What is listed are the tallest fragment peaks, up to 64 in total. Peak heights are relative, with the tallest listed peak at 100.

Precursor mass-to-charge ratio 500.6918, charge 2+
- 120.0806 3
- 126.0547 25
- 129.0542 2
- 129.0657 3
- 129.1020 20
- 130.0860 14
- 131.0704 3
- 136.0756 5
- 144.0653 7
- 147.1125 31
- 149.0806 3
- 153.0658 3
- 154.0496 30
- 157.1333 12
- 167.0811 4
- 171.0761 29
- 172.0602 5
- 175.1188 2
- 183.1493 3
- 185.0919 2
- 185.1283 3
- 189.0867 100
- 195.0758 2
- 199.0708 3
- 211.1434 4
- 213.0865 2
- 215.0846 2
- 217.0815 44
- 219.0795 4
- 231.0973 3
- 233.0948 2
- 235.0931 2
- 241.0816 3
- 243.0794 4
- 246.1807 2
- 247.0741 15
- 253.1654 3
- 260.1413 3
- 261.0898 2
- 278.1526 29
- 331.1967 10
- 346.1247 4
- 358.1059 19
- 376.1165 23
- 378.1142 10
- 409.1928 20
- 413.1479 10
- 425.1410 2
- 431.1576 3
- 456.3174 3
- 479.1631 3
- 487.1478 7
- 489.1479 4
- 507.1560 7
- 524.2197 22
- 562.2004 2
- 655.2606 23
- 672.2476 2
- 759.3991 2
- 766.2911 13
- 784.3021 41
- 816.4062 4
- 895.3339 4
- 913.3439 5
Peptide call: SEEMDMMK (high)
Mods: none
Precursor error: -2.1 ppm
Share of listed intensity explained: 68%
Cleavages seen: 7 of 7
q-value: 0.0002
Precursor neutral mass: 999.369 Da
Residues the ladder does not order: none
Peak assignments: 189.09 is a2, 217.08 is b2, 784.30 is y6, 147.11 is y1, 278.15 is y2, 376.12 is internal EMD, 655.26 is y5, 524.22 is y4, 409.19 is y3, 129.10 is y1-H2O, 358.11 is internal EMD-H2O, 247.07 is internal MD, 130.09 is y1-NH3, 766.29 is y6-H2O, 378.11 is internal MDM, 507.16 is internal EMDM, 913.34 is y7, 346.12 is b3, 243.08 is internal EM-H2O, 895.33 is y7-H2O, 219.08 is internal MD-CO, 199.07 is b2-H2O, 260.14 is y2-H2O, 233.09 is internal EM-CO, 261.09 is internal EM

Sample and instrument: Taxon: Marchantia polymorpha. Enzyme: trypsin. Mass spectrometer: Orbitrap Exploris 480. Fragmentation method: HCD.